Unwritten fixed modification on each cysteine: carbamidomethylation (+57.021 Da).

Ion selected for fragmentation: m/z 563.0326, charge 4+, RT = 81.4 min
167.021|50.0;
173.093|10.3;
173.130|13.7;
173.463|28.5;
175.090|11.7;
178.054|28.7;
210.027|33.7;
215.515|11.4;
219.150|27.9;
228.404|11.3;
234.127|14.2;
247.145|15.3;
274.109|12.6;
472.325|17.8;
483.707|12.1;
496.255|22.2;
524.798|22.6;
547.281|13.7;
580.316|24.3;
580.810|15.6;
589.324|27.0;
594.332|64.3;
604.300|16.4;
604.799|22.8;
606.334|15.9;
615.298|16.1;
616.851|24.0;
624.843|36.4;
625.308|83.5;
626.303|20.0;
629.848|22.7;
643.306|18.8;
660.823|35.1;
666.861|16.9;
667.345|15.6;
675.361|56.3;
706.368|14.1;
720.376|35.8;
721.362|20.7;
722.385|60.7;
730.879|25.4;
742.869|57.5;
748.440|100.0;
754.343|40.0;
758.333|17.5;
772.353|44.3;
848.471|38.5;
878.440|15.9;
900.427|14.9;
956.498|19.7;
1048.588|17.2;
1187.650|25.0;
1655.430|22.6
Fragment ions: y5 606.334, y6 720.376, y7 848.471, y9 1048.588, y9(2+) 524.798, y10(2+) 589.324, y11(2+) 624.843, y12(2+) 675.361, b5 643.306, b6 772.353, y10-H2O(2+) 580.316, y10-NH3(2+) 580.810, y13-NH3(2+) 730.879, b4-H2O 496.255, b6-H2O 754.343
Peptide candidates:
1. ELRDEEQTAESIKNQMTVK, 99%
PTMs: none
Formula: C92H157N27O36S
Calculated mass: 2248.1005 Da
Precursor mass error: +0.3 ppm
Matched intensity: 30%
Protein: DNA replication licensing factor MCM6 (MCM6, Q14566)
Position in protein: 314-332

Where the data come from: Sample source (organism): Homo sapiens. Experimental condition: strain: Huh7.5; material: hepatoma cells; treatment: transfected with eYFP-ATZ; extract: GFP-Trap pull-down of eYFP-ATZ. Proteolysis was carried out with trypsin. Fragmentation by HCD.